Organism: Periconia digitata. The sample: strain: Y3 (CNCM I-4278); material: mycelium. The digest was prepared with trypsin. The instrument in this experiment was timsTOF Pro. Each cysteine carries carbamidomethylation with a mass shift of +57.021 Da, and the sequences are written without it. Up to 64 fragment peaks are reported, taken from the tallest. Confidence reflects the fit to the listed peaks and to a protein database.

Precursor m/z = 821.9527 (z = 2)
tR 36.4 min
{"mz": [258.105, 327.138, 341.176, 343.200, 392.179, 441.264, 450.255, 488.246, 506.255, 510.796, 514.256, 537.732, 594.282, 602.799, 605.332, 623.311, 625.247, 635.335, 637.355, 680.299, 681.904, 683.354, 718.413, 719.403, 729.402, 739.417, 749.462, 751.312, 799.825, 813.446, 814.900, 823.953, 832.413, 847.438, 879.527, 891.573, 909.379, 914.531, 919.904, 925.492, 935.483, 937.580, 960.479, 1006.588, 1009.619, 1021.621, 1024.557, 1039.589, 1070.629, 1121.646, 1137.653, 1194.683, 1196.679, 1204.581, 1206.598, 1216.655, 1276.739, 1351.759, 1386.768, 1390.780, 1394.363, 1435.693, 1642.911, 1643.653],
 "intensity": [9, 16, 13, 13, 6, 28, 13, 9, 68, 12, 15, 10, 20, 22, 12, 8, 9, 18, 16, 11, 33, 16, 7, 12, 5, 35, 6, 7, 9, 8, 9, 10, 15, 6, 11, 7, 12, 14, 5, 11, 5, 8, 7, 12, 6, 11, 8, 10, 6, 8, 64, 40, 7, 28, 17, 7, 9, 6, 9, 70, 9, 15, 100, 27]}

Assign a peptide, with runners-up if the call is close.
EAGITTRPVLVGPVSF
Match probability: 99%

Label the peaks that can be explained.
b(3) 258.11 | y(5)-H2O 488.25 | y(5) 506.26 | b(10)-H2O²⁺ 510.80 | y(6) 605.33 | b(13)-H2O²⁺ 637.36 | y(7) 718.41 | b(7) 729.40 | b(15)²⁺ 739.42 | precursor-NH3²⁺ 813.45 | y(9) 914.53 | b(9) 925.49 | y(10) 1070.63 | b(11) 1137.65 | b(12) 1194.68 | b(14) 1390.78 | precursor 1642.91

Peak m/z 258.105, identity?
m/z 258.105 corresponds to b(3), i.e. the first 3 residues (EAG), charge 1+.

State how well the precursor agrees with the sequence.
Calc. m/z 821.9618, error -11.0 ppm.

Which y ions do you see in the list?
y5, y6, y7, y9 and y10.